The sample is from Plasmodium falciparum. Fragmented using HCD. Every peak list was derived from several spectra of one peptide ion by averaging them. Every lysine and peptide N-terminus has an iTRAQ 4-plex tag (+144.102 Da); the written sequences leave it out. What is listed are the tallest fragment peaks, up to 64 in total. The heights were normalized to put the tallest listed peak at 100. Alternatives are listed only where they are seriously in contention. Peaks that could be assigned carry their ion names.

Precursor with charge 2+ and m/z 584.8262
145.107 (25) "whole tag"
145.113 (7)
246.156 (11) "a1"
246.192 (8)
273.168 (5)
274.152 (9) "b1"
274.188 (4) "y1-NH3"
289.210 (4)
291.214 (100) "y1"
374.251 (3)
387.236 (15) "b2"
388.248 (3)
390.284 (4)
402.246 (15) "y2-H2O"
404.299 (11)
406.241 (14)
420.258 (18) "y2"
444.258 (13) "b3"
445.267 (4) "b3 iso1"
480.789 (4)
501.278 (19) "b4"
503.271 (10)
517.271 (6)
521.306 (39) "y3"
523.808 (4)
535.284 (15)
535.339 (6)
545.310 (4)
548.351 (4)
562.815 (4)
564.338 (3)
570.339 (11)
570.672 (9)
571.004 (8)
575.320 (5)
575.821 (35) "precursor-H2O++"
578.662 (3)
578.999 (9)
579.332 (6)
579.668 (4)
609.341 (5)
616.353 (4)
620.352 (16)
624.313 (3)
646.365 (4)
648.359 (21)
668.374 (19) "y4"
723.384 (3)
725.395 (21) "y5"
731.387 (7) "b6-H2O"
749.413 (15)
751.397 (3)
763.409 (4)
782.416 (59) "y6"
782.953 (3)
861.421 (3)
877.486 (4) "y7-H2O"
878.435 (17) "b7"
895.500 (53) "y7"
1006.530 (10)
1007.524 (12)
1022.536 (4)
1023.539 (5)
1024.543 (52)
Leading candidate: ELGGFTEK
Chance of being right: 99%
PTMs: only the fixed ones; Share of listed intensity explained: 59%; Bond coverage: 7 of 7; Order taken from the database: none